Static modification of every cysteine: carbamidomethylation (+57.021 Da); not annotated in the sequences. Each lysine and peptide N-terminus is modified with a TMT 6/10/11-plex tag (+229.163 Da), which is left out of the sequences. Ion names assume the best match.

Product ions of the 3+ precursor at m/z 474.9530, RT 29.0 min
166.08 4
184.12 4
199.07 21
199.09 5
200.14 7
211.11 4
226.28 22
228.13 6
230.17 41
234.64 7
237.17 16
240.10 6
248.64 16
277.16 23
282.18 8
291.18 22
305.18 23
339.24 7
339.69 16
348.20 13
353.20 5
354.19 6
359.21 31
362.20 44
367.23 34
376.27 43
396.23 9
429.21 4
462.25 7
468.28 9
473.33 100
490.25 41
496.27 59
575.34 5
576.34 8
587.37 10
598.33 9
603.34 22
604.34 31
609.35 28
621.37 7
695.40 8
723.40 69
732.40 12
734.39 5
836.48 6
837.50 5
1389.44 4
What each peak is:
376.27,y1 +K
473.33,y2 +P
237.17,y2²⁺
587.37,y3 +N
367.23,b1 +H
184.12,b1²⁺
496.27,b2 +E
248.64,b2²⁺
609.35,b3 +L
305.18,b3²⁺
723.40,b4 +N
362.20,b4²⁺
836.48,b5 +I
353.20,b4-H2O²⁺
339.24,a1
468.28,a2
695.40,a4
200.14,LN-CO internal
228.13,LN internal
230.17,intact tag
Assignment: HELNINPK (99%)
Molecular formula: C58[13C]8H109N15[15N]2O17
Calculated mass: 1421.8396 Da
Share of listed intensity explained: 60%
Backbone bonds with an ion: 7 of 7
Precursor neutral mass: 1421.837 Da
Residues whose order the peaks leave open: none

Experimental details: Source species: Homo sapiens. Experimental condition: strain: SaOS-2; material: osteosarcoma cells; tmt mix: MST4 overexpression and empty vector control, three replicates each. The enzyme used for digestion was trypsin. Acquisition details: instrument Orbitrap Fusion, fragmentation HCD.